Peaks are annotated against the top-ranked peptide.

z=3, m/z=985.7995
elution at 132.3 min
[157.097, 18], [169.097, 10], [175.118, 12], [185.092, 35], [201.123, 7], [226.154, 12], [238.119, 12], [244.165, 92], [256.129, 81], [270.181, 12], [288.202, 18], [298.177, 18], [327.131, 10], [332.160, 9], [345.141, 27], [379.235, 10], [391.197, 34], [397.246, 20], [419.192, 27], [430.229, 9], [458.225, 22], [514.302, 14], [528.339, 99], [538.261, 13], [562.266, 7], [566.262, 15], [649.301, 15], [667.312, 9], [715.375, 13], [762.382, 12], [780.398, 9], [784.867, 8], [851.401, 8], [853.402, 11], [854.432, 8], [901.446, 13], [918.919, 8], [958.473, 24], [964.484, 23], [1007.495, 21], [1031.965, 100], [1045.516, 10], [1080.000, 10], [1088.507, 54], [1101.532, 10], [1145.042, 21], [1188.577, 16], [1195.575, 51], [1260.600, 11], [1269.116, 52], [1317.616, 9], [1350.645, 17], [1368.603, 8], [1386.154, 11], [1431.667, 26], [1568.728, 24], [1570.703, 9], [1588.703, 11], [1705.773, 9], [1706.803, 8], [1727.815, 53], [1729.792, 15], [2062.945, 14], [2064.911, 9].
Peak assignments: 175.12 = y1; 288.20 = y2; 514.30 = y4; 715.38 = y6; 901.45 = y7; 958.47 = y8; 1188.58 = y10; 1317.62 = y11; 1431.67 = y12; 1568.73 = y13; 784.87 = y13++; 1705.77 = y14; 853.40 = y14++; 918.92 = y15++; 2062.95 = y17; 1031.97 = y17++; 1088.51 = y18++; 1145.04 = y19++; 1195.58 = y20++; 1269.12 = y21++; 1350.65 = y22++; 1386.15 = y23++; 185.09 = b2; 256.13 = b3; 419.19 = b4; 566.26 = b5; 667.31 = b6; 780.40 = b7; 1080.00 = y18-NH3++; 1260.60 = y21-NH3++; 238.12 = b3-H2O; 649.30 = b6-H2O; 762.38 = b7-H2O; 157.10 = a2; 391.20 = a4; 169.10 = int(PA); 332.16 = int(PAY)
Rank 1: SPAYFTILPEMHHNEVMGWSNPELR
Confidence: 0.99
Error: -2.6 ppm
Share of listed intensity explained: 60%
Backbone bonds with an ion: 19 of 24
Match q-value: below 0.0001
Species: Aquifex aeolicus
Observed mass: 2954.377 Da
Order not fixed by the main ion series: S1-P2, P9-E10, V16-M17, S20-N21, P22-E23

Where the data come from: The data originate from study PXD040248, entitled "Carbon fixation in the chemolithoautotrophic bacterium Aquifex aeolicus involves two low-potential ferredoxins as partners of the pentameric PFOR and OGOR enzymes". The sample is from Aquifex aeolicus. Recorded for this sample: strain: VF5; material: cells; medium: SME mineral medium with thiosulfate under H2/CO2; time: late exponential phase; extract: total protein extract (5% SDS), S-Trap digestion. The proteins underwent trypsin digestion. The fragmentation method was HCD, and the measurements were made on Q Exactive.